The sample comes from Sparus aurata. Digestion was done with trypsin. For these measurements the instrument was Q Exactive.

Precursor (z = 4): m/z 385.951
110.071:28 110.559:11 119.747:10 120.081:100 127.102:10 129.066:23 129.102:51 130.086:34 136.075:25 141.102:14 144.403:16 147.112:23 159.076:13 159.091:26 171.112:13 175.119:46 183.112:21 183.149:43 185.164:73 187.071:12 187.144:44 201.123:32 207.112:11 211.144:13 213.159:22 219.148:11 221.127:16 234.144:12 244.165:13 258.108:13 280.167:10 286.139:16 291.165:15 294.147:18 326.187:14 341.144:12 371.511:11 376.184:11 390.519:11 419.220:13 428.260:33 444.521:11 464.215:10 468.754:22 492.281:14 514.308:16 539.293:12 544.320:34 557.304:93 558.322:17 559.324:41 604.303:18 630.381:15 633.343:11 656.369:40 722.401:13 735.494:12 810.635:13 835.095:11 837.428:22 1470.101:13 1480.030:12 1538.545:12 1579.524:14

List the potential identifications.
- AGEVTFVDAHRPNK [0.99]

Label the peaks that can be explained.
y(1) +K (147.112), y(4) +RPN (514.308), y(5)²⁺ +H (326.187), y(6) +A (722.401), y(7) +D (837.428), y(7)²⁺ (419.220), y(8)²⁺ +V (468.754), b(2) +AG (129.066), b(3) +E (258.108), y(1)-H2O (129.102), y(1)-NH3 (130.086), y(11)-H2O²⁺ (633.343), GEV internal (286.139), immonium H (110.071), immonium F (120.081)

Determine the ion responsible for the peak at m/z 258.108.
That's b(3) at m/z 258.108, in other words the first 3 residues (AGE), charge 1+.

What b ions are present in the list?
b2 and b3.

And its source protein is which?
Serine/arginine-rich splicing factor 5 (srsf5a, A0A671YNW8), residues 221 to 234.

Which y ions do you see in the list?
y1, y4, y5, y6, y7 and y8.